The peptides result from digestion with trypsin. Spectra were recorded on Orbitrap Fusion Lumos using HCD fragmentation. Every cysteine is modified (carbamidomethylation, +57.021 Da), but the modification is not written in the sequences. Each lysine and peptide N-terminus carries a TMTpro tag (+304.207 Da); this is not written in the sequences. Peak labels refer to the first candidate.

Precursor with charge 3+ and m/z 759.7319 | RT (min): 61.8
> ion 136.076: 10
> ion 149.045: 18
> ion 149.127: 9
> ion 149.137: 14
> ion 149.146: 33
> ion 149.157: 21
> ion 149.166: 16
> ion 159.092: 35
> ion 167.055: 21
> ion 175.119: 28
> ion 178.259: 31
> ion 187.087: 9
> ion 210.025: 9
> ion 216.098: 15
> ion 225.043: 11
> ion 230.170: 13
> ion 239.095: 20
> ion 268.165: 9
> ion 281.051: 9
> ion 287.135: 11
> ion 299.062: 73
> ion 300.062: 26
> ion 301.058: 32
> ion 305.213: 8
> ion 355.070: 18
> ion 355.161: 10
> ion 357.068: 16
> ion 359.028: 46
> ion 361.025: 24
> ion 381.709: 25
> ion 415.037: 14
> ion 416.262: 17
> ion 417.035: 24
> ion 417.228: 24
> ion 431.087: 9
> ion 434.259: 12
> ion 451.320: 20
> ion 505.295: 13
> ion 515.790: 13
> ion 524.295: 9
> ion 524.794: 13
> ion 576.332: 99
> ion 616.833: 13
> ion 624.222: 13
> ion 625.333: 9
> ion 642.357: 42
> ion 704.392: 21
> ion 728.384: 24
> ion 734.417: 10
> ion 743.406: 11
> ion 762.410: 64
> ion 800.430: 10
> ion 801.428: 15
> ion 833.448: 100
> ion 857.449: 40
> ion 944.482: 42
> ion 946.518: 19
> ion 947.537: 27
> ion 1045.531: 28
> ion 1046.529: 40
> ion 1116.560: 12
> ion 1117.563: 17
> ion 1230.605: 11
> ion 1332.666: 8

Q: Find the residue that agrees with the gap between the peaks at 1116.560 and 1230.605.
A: Taking the difference yields 114.045, in agreement with asparagine (N), residue mass 114.043.

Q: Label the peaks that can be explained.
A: 175.119 y1; 416.262 y3; 642.357 y5; 743.406 y6; 800.430 y7; 857.449 y8; 944.482 y9; 1045.531 y10; 1116.560 y11; 1230.605 y12; 434.259 b1; 505.295 b2; 576.332 b3; 762.410 b4; 833.448 b5; 625.333 y5-NH3; 734.417 a4; 216.098 int TN; 287.135 int TNA; 355.161 int PEQ; 159.092 immonium W; 305.213 whole tag; 1117.563 y11 iso1

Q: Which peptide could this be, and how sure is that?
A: EAAWAITNATSGGTPEQIR [99%]

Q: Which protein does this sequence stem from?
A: Importin subunit alpha-7 (Kpna6, O35345), residues 397 to 415.

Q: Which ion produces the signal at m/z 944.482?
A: You are looking at y9 at m/z 944.482, which corresponds to the last 9 residues (SGGTPEQIR), charge 1+.

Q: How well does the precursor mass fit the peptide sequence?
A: Error in ppm: +0.7 (calculated m/z 759.7313).

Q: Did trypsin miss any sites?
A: There are none.